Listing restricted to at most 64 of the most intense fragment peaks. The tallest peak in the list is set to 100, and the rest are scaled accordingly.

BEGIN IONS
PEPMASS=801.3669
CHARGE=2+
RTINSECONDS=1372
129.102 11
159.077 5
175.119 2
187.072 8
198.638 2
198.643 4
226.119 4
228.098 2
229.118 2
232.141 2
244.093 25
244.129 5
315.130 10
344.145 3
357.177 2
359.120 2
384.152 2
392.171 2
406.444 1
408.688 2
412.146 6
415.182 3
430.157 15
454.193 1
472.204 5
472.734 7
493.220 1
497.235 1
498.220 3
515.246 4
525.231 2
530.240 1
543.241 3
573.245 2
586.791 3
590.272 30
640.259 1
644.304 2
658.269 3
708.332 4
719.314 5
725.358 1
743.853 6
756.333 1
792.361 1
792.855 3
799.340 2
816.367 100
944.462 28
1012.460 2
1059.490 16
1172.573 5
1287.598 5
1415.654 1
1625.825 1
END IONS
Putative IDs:
1. DAGADLDKPEPTC[Carbamidomethyl]GR [99%]
Mods: carbamidomethylation on C13; Chemical formula: C64H104N20O26S; Mass error: +2.6 ppm; Explained intensity: 89%; Bonds covered: 14 of 14; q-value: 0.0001; Precursor neutral mass: 1600.719 Da; Order taken from the database: none
Peak annotations: 175.119 = y1, 232.141 = y2, 392.171 = y3, 493.220 = y4, 590.272 = y5, 719.314 = y6, 816.367 = y7, 408.688 = y7^2+, 944.462 = y8, 472.734 = y8^2+, 1059.490 = y9, 1172.573 = y10, 586.791 = y10^2+, 1287.598 = y11, 644.304 = y11^2+, 1415.654 = y13, 708.332 = y13^2+, 743.853 = y14^2+, 187.072 = b2, 244.093 = b3, 315.130 = b4, 430.157 = b5, 543.241 = b6, 658.269 = b7, 1012.460 = b10, 573.245 = y5-NH3, 799.340 = y7-NH3, 412.146 = b5-H2O, 525.231 = b6-H2O, 640.259 = b7-H2O, 498.220 = b10-NH3^2+, 159.077 = a2, 515.246 = a6, 792.361 = prec-H2O^2+, 792.855 = prec-NH3^2+, 229.118 = DL internal, 244.129 = DK internal, 344.145 = DLD internal, 357.177 = GADL internal, 415.182 = ADLD internal

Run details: The analysed material came from Homo sapiens. Conditions of this sample: strain: U2OS expressing HA-RelA; material: HA-RelA immunoprecipitate from cell lysate; genotype: stable HA-RelA expression; extract: TiO2 phosphopeptide enrichment; medium: DMEM with 10% fetal bovine serum. Cleavage enzyme: trypsin. The measurements used Q Exactive HF as the mass spectrometer and CID for fragmentation.